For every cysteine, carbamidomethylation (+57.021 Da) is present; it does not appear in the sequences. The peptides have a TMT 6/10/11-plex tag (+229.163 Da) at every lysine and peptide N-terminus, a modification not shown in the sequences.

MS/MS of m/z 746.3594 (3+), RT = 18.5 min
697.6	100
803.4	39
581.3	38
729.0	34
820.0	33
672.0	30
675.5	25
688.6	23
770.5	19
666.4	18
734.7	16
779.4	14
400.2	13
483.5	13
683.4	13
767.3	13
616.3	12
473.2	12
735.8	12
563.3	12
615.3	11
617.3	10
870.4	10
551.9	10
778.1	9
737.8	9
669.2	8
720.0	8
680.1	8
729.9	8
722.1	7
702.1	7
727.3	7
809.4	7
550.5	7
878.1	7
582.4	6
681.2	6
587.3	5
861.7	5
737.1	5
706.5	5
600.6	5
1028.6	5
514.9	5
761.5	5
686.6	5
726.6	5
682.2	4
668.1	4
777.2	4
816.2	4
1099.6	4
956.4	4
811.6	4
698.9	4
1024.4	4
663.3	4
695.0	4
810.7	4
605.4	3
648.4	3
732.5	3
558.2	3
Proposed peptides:
- QGSITSPQANEQSVT(ph)PQR (confidence 0.95)
Modifications: phosphorylation on T15 | Molecular formula: C86[13C]4H151N27[15N]O36P | Calculated monoisotopic mass: 2236.0688 Da | Explained intensity: 35% | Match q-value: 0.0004 | From protein: Serine/arginine repetitive matrix protein 2 (SRRM2, Q9UQ35) | Species: Homo sapiens | Measured neutral mass: 2236.056 Da | Order not fixed by the main ion series: Q1-I4, P7-Q8, P16-R18
Ions assigned: {"b6": 803.4, "y4": 581.3, "b14-H2O^2": 820.0, "b11^2": 672.0, "b13-H2O^2": 770.5, "b13^2": 779.4, "y3": 400.2, "y6": 767.3, "y4-H2O": 563.3, "b4": 615.3, "b15-H3PO4^2": 870.4, "y11^2 or y12-H3PO4^2": 669.2, "b8": 1028.6, "y13^2": 761.5, "b9": 1099.6, "y8": 1024.4, "y10^2": 605.4}

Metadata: The sample was obtained from Homo sapiens. Conditions of this sample: strain: HEK293T; material: cells; extract: phosphopeptide enrichment (Fe-NTA); fraction: 3. Peptides were produced with trypsin as the protease. The instrument was Orbitrap Fusion Lumos, and the fragmentation method was CID. Fragment masses are of low resolution, good to about 0.5 m/z.